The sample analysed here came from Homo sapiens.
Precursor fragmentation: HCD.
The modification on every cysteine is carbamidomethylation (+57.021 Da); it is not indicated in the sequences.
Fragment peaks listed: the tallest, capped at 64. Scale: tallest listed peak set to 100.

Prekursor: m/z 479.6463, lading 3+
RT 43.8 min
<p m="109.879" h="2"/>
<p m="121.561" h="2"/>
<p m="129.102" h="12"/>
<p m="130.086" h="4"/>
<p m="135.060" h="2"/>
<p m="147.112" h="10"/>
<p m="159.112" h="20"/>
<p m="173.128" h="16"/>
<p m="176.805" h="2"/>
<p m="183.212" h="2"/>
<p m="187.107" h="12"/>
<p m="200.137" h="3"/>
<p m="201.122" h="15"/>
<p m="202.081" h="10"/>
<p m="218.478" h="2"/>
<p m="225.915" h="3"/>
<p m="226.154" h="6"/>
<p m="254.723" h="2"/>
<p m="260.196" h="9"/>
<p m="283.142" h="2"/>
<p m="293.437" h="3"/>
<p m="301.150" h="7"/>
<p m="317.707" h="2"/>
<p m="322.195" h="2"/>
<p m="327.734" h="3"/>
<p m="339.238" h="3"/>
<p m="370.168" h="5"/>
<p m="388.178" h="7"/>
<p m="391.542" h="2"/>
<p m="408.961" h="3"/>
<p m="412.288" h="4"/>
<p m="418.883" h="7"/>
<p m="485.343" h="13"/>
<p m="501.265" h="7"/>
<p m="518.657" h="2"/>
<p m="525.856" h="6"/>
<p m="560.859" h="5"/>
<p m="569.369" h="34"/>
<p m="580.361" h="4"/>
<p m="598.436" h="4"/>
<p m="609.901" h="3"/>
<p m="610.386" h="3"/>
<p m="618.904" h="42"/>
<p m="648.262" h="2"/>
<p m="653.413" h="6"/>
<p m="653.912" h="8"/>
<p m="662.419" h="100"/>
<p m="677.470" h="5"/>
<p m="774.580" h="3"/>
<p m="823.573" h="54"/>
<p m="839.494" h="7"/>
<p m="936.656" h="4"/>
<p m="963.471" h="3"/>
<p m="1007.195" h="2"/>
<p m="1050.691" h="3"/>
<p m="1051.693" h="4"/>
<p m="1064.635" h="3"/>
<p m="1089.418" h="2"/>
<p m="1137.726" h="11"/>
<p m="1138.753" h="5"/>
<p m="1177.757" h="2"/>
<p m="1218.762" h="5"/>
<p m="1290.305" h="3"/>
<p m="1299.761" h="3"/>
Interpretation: ISVSNLPKLPKLK (99%)
Mods: none | Chemical formula: C67H121N17O17 | Calculated monoisotopic mass: 1435.9126 Da | Error: +3.1 ppm | Backbone bonds with an ion: 10 of 12 | Taxon: Homo sapiens | Precursor neutral mass: 1435.917 Da | Residues whose order the peaks leave open: P7-K8, P10-K11
Peak assignments:
y12^2 662.419
y7 823.573
y11^2 618.904
y10^2 569.369
int SV-28 159.112
a2 173.128
b2 201.122
y4 485.343
int SV 187.107
y1-18 129.102
y10 1137.726
int SN 202.081
y1 147.112
y2 260.196
y12-17^2 653.912
b8 839.494
int SVSN 388.178
b5 501.265
int VSN 301.150
y9^2 525.856
y12-18^2 653.413
int PK 226.154
int PKLPKL 677.470
y10-17^2 560.859
y8 936.656
y7^2 412.288
y9 isotope 1051.693
y1-17 130.086
b11-18^2 580.361
y11-17^2 610.386
int LPK 339.238
y9 1050.691
y11-18^2 609.901